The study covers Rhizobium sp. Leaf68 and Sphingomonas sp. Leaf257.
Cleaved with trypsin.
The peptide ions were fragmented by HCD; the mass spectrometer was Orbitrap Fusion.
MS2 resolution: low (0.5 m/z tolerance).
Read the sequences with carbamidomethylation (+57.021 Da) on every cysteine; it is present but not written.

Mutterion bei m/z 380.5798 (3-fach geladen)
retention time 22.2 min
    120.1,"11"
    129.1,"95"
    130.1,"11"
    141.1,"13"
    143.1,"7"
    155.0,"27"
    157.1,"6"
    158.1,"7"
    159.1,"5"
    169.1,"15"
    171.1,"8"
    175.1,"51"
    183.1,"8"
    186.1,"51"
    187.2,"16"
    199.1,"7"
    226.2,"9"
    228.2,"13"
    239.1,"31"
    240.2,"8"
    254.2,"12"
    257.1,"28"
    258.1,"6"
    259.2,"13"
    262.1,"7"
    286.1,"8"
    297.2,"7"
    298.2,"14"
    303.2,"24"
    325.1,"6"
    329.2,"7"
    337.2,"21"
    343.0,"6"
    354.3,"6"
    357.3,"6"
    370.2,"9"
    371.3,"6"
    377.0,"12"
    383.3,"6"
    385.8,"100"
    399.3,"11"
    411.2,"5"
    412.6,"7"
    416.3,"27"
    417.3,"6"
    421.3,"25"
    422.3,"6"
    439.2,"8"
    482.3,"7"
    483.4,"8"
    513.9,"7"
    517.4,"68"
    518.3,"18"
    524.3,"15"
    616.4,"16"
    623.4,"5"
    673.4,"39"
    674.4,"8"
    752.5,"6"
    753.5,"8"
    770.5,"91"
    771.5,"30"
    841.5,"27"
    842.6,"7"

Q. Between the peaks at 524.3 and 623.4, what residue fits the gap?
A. The separation is 99.1, consistent with valine (V) at residue mass 99.1.

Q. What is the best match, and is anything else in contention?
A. IGKAPGVTLKR
Assignment confidence: very strong, 99%

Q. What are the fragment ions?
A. 143.1 a2; 157.1 y1-H2O; 158.1 y1-NH3; 171.1 b2; 175.1 y1; 259.2 y4++; 303.2 y2; 337.2 y6++; 370.2 b4; 385.8 y7++; 399.3 y3-NH3; 416.3 y3; 417.3 y3 13C; 421.3 y8++; 483.4 b10++; 513.9 y10++; 517.4 y4; 518.3 y4 13C; 524.3 b6; 616.4 y5; 623.4 b7; 673.4 y6; 674.4 y6 13C; 752.5 y7-H2O; 770.5 y7; 771.5 y7 13C; 841.5 y8; 842.6 y8 13C

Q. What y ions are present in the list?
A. y1, y2, y3, y4, y5, y6, y7, y8 and y10.

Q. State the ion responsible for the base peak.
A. The ion y7++ accounts for m/z 385.8: the last 7 residues (PGVTLKR), charge 2+.

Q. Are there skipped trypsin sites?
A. The enzyme failed to cut after K3 and K10, giving a count of 2.